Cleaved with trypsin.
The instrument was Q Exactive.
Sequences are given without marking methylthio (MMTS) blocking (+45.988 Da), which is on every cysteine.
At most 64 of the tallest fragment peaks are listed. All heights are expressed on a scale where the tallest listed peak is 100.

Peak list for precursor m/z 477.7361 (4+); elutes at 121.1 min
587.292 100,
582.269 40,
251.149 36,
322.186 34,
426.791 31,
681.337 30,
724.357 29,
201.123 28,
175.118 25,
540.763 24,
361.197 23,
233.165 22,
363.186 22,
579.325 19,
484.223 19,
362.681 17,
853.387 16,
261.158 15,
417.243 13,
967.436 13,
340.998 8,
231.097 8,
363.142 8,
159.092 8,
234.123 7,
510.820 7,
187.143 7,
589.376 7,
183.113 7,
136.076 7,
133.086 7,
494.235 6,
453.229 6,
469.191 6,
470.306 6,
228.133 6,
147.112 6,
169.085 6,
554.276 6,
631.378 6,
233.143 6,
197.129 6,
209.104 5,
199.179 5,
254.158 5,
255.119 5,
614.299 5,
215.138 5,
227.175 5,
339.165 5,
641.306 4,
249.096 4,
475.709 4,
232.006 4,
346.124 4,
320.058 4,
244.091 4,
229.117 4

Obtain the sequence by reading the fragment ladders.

From precursor m/z 477.7361 and charge 4+, the neutral mass comes to 1906.915 Da.

The y-ion series, read from the C-terminus, with a start of 19.018 (water plus a proton):
y1 175.118: +156.100 = R
y2 361.197: +186.079 = W
y4 587.292: +226.095 = possibly E + P
y5 724.357: +137.065 = H
y6 853.387: +129.030 = E
y7 967.436: +114.049 = N
Difference between MH+ and the last y ion: 940.49 = a gap of unknown composition

Series: b; read from: N-terminus; start: a proton (1.007):
b2 251.149: +250.142 = possibly H + L/I
b3 322.186: +71.037 = A
b4 453.229: +131.043 = M
b5 582.269: +129.040 = E
b6 681.337: +99.068 = V

From b 681.337, y 967.436 and the neutral mass: 260.16 = possibly F + L/I

Combined: (250.142 Da)AMEV(260.16 Da)NEH(226.095 Da)WR. These steps give only the mass of each gap.

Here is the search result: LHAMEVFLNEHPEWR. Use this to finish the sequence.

250.142 Da is LH, whose residues add up to 250.143.
260.16 Da is FL, whose residues add up to 260.152.
226.095 Da is PE, whose residues add up to 226.095.
The whole peptide comes to 1906.915 Da, against 1906.915 measured.

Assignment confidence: 0.99
Annotated peaks: y1 at 175.118; y2 at 361.197; y4 at 587.292; y5 at 724.357; y5^2+ at 362.681; y6 at 853.387; y7 at 967.436; y7^2+ at 484.223; y8^2+ at 540.763; y9^2+ at 614.299; b2 at 251.149; b3 at 322.186; b4 at 453.229; b5 at 582.269; b6 at 681.337; y7-17^2+ at 475.709; b2-18 at 233.143; a5 at 554.276; internal EV-28 at 201.123; internal HA at 209.104; internal LN at 228.133; internal EV at 229.117; internal FL-28 at 233.165; internal NE at 244.091; internal FL at 261.158; internal LNEH at 494.235; W immonium at 159.092